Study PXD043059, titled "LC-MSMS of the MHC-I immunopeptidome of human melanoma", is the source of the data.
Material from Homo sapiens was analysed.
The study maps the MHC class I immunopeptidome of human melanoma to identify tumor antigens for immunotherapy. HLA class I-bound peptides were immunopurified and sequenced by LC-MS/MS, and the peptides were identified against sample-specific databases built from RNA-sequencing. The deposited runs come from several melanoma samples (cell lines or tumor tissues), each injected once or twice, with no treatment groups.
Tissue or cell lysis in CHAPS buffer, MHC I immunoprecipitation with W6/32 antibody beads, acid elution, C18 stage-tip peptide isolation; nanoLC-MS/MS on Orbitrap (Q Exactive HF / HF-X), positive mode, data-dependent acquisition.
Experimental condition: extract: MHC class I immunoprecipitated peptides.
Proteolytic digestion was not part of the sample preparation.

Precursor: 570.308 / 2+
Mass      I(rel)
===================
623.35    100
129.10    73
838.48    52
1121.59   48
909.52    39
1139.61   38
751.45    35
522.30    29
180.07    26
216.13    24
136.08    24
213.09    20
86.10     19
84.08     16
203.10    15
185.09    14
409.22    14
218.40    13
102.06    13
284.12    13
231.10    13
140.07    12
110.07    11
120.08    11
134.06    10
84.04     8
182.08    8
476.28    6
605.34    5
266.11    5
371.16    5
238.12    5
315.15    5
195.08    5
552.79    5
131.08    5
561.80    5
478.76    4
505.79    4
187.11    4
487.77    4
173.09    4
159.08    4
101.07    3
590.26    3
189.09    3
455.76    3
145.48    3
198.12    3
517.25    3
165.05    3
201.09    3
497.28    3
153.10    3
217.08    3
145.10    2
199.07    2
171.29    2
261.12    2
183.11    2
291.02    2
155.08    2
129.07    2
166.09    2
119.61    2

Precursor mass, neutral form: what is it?
By the relation M = (m/z − 1.00728) × 2, M is 1138.601 Da.

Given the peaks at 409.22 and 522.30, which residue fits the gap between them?
The difference is 113.08, which corresponds to leucine or isoleucine (L/I), residue mass 113.08.

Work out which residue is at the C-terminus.
Phenylalanine (F)

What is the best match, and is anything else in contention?
- ETASKTLSRF (0.99)

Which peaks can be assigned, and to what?
imm E-H2O = 84.04 | imm K-NH3 = 84.08 | imm L/I = 86.10 | a1 = 102.06 | imm F = 120.08 | internal AS-CO = 131.08 | internal TA-CO = 145.10 | internal TA-H2O = 155.08 | internal AS = 159.08 | y1 = 166.09 | internal TA = 173.09 | internal SK-H2O = 198.12 | a2 = 203.10 | b2-H2O = 213.09 | internal SK = 216.13 | b2 = 231.10 | b3-H2O = 284.12 | b4-H2O = 371.16 | y3 = 409.22 | b9-H2O(2+) = 478.76 | b9(2+) = 487.77 | y9-NH3(2+) = 497.28 | y9(2+) = 505.79 | y4 = 522.30 | precursor-NH3(2+) = 561.80 | y5-H2O = 605.34 | y5 = 623.35 | y6 = 751.45 | y7 = 838.48 | y8 = 909.52 | precursor = 1139.61

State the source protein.
E3 ubiquitin-protein ligase RNF213 (RNF213, Q63HN8), residues 3983 to 3992.

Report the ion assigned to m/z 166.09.
Identity of m/z 166.09: y1 - the last residue (F), charge 1+.

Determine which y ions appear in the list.
y1, y3, y4, y5, y6, y7, y8 and y9.

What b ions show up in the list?
b2 and b9.